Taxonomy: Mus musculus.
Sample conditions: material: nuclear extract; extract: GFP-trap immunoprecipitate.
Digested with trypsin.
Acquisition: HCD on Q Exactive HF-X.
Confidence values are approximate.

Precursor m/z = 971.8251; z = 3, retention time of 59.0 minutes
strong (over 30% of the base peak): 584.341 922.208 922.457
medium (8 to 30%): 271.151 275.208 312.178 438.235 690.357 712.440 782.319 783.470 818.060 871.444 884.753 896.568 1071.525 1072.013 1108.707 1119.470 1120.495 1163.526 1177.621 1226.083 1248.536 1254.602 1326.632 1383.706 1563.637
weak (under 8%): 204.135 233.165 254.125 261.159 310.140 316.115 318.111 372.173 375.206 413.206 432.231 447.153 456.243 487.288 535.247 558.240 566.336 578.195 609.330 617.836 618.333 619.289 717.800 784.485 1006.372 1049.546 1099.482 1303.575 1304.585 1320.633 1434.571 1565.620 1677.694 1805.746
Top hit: AMDEMNGKEIEGEEIEIVLAKPPDKK
Conf.: 0.99
Next best: none
Mods: none
Formula: C125H209N31O44S2
Calculated monoisotopic mass: 2912.4511 Da
Mass error: +0.8 ppm
Share of listed intensity explained: 36%
Bond coverage: 14 of 25
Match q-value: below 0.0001
Source protein: Heterogeneous nuclear ribonucleoprotein Q (Hnrnpr, Q8VHM5)
Measured neutral mass: 2912.453 Da
Assigned peaks:
275.208  y2+
310.140  int PPD
316.115  int EGE
318.111  b3+
438.235  int KPPD
447.153  b4+
487.288  y4+
566.336  y5-H2O+
578.195  b5+
584.341  y5+
712.440  y6+
717.800  b13++
782.319  b14++
783.470  y7+
896.568  y8+
1108.707  y10+
1119.470  b10+
1248.536  b11+
1434.571  b13+
1563.637  b14+
1805.746  b16+